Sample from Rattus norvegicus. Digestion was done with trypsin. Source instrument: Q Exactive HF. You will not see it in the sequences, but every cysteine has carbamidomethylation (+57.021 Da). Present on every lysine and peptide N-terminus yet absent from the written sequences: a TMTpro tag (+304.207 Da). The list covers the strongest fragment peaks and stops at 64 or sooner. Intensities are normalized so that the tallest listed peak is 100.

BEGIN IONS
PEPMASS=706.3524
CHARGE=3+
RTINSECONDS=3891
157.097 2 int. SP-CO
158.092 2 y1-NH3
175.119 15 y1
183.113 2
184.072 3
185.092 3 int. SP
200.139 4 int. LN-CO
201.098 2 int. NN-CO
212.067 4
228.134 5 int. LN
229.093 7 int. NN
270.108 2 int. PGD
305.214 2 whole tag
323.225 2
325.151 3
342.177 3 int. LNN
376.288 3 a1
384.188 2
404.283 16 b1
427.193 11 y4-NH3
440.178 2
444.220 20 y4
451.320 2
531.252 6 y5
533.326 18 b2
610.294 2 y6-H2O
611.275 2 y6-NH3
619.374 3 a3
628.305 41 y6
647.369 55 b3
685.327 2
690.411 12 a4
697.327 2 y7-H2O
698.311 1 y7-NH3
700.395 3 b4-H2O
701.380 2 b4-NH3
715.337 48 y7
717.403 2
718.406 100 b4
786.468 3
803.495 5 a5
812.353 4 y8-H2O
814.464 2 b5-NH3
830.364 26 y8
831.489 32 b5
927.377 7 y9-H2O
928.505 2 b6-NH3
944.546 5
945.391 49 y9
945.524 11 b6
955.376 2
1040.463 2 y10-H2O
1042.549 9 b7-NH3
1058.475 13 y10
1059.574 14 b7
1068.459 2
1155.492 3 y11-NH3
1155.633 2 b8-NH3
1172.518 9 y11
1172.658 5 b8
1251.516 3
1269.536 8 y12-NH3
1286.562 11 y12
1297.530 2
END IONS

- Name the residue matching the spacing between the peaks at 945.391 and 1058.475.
  The match is leucine or isoleucine (L/I): gap 113.084, residue mass 113.084.

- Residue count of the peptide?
  17 residues in total.

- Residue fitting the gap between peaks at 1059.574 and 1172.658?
  The step is 113.084; leucine or isoleucine (L/I) has residue mass 113.084 and matches it.

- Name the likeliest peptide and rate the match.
  VENALNNLDDSPSPGDR
Estimated confidence: very strong, 99%

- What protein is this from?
  Protein Shroom2 (Shroom2, Q7TP36), residues 1319 to 1335.

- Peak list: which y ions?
  y1, y4, y5, y6, y7, y8, y9, y10, y11 and y12.

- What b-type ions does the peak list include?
  b1, b2, b3, b4, b5, b6, b7 and b8.

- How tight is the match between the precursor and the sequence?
  Since the calculated m/z is 706.3525, the error works out to -0.2 ppm.